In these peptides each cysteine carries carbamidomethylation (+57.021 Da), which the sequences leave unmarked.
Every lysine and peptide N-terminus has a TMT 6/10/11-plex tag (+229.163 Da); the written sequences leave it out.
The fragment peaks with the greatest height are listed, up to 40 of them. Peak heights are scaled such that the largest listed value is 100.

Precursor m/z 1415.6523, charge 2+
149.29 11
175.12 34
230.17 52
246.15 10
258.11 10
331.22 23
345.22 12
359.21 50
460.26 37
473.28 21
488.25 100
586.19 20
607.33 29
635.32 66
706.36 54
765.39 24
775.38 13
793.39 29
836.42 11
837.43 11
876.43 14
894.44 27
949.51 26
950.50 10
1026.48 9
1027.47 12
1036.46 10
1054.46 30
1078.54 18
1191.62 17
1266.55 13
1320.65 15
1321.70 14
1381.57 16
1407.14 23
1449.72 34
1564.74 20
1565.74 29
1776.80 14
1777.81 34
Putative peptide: EEFASTCPDDEEIELAYEQVAR (near certain, 99%)
Mods: only the fixed ones; Molecular formula: C118[13C]4H185N28[15N]O46S; Calculated mass: 2829.2854 Da; Bonds covered: 19 of 21; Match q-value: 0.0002; Protein match: Chloride intracellular channel protein 1 (Clic1, Q9Z1Q5); Residues: 217-238; Neutral mass: 2829.290 Da
Interpreted peaks:
mz,ion
175.12,y1
230.17,tag ion
246.15,y2
258.11,internal EQ
331.22,a1
345.22,y3
359.21,b1
460.26,a2
473.28,y4
488.25,b2
586.19,internal PDDEE
607.33,a3
635.32,b3
706.36,b4
765.39,y6
775.38,b5-H2O
793.39,b5
836.42,y7
876.43,b6-H2O
894.44,b6
949.51,y8
1026.48,a7
1036.46,b7-H2O
1054.46,b7
1078.54,y9
1191.62,y10
1266.55,b9
1320.65,y11
1381.57,b10
1407.14,precursor-NH3++
1449.72,y12
1564.74,y13
1565.74,y13 isotope
1776.80,y15

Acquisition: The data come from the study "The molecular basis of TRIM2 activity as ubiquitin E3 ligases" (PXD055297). The study covers Homo sapiens and Mus musculus. Sample details: method: TMT isobaric labelling, high pH reversed-phase fractionation, nanoLC-MS/MS DDA; fraction: fraction 3. The protein sample was treated with trypsin for digestion. Fragmentation used: HCD.